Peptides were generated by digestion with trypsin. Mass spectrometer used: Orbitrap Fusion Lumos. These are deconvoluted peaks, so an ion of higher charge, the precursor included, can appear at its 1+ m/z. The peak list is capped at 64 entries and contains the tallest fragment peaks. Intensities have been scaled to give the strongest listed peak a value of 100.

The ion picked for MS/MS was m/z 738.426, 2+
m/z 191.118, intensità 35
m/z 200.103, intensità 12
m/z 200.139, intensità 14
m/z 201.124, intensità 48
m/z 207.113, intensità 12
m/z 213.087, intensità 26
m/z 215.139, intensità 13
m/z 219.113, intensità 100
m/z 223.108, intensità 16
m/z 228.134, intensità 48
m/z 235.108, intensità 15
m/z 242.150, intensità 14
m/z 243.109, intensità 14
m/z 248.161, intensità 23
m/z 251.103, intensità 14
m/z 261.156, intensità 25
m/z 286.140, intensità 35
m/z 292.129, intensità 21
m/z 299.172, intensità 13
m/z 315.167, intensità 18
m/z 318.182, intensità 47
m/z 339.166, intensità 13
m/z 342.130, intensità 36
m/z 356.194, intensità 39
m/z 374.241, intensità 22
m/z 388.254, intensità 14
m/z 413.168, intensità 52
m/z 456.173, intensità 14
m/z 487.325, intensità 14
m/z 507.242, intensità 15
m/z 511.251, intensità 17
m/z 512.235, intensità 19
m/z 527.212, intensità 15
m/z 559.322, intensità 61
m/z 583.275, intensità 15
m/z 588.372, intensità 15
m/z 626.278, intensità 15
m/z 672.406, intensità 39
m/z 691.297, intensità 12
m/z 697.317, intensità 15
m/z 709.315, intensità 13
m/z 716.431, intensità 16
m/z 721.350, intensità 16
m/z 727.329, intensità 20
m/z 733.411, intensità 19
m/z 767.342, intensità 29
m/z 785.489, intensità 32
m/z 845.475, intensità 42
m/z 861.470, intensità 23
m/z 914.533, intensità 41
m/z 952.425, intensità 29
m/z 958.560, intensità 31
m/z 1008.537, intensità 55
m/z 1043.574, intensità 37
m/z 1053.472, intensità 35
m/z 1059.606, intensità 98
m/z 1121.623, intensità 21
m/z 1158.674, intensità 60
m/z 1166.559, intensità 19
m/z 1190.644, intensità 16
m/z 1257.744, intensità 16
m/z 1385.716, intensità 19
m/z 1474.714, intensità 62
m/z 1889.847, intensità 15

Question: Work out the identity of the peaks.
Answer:
261.156  y2
374.241  y3
487.325  y4
588.372  y5
716.431  y6
845.475  y7
958.560  y8
1059.606  y9
1158.674  y10
1257.744  y11
219.113  b2
318.182  b3
191.118  a2

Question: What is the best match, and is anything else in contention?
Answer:
1) FAVVTLEQTLINK (confidence 99%)